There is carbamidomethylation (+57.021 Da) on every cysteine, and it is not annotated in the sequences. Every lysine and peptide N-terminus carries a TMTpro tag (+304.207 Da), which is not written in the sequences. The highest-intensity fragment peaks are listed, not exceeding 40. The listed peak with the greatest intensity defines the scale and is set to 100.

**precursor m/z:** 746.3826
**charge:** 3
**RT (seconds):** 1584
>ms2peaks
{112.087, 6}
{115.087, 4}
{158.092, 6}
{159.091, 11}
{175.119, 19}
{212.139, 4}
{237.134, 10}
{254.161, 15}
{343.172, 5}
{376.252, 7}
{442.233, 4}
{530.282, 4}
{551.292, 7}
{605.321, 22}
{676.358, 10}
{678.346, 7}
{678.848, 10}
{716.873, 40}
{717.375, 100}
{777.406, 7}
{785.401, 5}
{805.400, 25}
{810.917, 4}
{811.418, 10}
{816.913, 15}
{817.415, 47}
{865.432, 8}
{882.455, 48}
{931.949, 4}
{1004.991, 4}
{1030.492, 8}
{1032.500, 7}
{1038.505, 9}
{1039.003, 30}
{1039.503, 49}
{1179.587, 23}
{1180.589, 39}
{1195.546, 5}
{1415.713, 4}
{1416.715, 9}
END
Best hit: AGGDAEPRPAEPPAWAGGAR
Probability correct: 90%
Other contenders: none found
Elemental formula: C91[13C]7H150N28[15N]2O30 | Error: -2.2 ppm | Source protein: Serine/threonine-protein phosphatase PGAM5, mitochondrial (PGAM5, Q96HS1) | Location: 33-52 | Neutral mass: 2236.126 Da
Marked peaks: 175.119: y1, 785.401: y8, 882.455: y9, 1179.587: y12, 716.873: y14++, 816.913: y16++, 376.252: b1, 605.321: b4, 676.358: b5, 805.400: b6, 678.346: b11++, 810.917: b14++, 158.092: y1-NH3, 343.172: y4-NH3, 865.432: y9-NH3, 1415.713: y14-NH3, 777.406: a6, 551.292: int PRPAE, 112.087: Imm-R-NH3, 159.091: Imm-W, 678.848: b11++ isotope

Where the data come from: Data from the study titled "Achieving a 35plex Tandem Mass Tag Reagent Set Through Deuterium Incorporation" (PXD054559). This sample is of Homo sapiens origin. Sample details: material: cells. The peptides result from digestion with trypsin. Fragmentation was done with HCD.